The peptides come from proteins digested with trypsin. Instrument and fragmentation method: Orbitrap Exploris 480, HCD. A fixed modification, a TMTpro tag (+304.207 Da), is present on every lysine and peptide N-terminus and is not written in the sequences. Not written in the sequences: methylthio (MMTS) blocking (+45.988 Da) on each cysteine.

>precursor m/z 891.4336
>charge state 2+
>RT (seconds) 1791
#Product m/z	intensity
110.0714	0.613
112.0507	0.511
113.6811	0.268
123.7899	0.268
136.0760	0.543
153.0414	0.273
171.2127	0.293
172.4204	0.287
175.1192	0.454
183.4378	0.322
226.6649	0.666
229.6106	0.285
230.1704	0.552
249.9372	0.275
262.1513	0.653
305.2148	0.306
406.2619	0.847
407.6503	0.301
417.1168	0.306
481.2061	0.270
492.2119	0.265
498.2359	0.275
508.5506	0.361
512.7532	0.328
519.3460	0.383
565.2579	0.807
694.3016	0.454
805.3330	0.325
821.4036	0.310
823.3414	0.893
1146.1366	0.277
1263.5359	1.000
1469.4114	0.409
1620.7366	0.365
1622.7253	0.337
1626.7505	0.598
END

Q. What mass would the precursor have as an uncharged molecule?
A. 1780.853 Da, where the mass equals 2 times (m/z − 1.00728).

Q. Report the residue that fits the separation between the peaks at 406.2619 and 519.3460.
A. Here the gap is 113.0841, a match for leucine or isoleucine (L/I) with its residue mass of 113.0841.

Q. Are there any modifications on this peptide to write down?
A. None to report.

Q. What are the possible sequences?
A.
#1 TLPVEDEESSESR: very high

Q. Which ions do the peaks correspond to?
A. y1 175.1192, y2 262.1513, intact tag 305.2148, b1 406.2619, b2 519.3460, y5 565.2579, y6 694.3016, y7-H2O 805.3330, y7 823.3414, y11 1263.5359

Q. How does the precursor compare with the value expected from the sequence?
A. Theoretical m/z 891.4398; mass error -7.0 ppm.

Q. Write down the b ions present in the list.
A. b1 and b2.

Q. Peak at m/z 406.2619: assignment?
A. What appears at m/z 406.2619 is b1, namely the first residue (T), charge 1+.

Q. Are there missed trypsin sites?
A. There are none.